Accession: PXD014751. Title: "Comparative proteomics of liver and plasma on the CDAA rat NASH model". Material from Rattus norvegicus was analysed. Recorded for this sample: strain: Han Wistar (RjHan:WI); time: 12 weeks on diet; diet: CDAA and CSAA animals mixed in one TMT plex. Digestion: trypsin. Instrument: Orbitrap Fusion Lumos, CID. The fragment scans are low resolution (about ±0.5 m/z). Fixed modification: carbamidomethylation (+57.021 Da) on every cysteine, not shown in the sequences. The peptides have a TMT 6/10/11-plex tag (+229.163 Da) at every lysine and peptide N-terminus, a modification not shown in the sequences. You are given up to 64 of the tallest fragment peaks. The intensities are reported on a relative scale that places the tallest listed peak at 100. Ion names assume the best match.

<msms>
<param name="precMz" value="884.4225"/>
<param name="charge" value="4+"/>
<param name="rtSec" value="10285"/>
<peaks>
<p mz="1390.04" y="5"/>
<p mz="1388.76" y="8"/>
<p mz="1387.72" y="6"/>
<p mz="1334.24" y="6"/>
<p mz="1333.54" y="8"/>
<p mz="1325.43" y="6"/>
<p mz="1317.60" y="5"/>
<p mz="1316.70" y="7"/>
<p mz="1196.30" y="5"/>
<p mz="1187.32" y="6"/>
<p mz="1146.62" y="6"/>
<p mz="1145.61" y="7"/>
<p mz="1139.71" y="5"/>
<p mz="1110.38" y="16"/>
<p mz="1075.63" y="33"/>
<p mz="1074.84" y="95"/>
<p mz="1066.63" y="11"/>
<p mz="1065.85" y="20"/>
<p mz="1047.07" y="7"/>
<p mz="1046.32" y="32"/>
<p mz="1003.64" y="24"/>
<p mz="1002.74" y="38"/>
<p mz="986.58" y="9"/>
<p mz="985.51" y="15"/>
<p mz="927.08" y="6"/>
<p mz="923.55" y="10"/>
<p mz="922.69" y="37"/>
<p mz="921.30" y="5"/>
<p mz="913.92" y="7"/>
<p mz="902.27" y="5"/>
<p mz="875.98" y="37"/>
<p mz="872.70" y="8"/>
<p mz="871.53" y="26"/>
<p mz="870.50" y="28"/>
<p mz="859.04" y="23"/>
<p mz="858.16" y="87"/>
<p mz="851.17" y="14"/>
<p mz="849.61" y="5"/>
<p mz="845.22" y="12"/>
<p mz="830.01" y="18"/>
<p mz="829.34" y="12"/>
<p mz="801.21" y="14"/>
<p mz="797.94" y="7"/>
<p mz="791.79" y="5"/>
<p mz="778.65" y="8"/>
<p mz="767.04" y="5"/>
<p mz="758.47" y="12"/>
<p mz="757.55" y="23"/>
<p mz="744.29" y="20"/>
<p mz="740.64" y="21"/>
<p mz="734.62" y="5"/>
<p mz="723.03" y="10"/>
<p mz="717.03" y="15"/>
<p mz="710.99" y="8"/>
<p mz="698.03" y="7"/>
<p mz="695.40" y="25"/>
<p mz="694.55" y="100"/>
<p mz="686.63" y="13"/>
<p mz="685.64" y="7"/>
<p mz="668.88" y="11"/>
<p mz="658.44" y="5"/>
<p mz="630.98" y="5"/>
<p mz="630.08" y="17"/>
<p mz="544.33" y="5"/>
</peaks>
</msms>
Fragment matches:
630.08  y8^2+
686.63  y9^2+ +L
801.21  y11^2+ +ND
829.34  y12^2+ +G
858.16  y13^2+ +G
922.69  y14^2+ +E
1002.74  y15^2+ +C
668.88  y15^3+
1046.32  y16^2+ +S
1074.84  y17^2+ +G
717.03  y17^3+
1110.38  y18^2+ +A
740.64  y18^3+
544.33  b3 +SVQ
658.44  b4 +N
757.55  b5 +V
870.50  b6 +I
985.51  b7 +D
1145.61  b8 +C
1316.70  b10 +GN
1387.72  b11 +A
694.55  b11^2+
723.03  b12^2+ +G
758.47  b5 isotope
986.58  b7 isotope
1317.60  b10 isotope
Candidate peptides:
1. SVQNVIDCGNAGSCEGGNDLPVWEYAHK (99%)
Modified residues: only the fixed ones
Molecular formula: C145[13C]8H234N40[15N]2O50S2
Monoisotopic mass: 3533.6709 Da
Matched intensity: 60%
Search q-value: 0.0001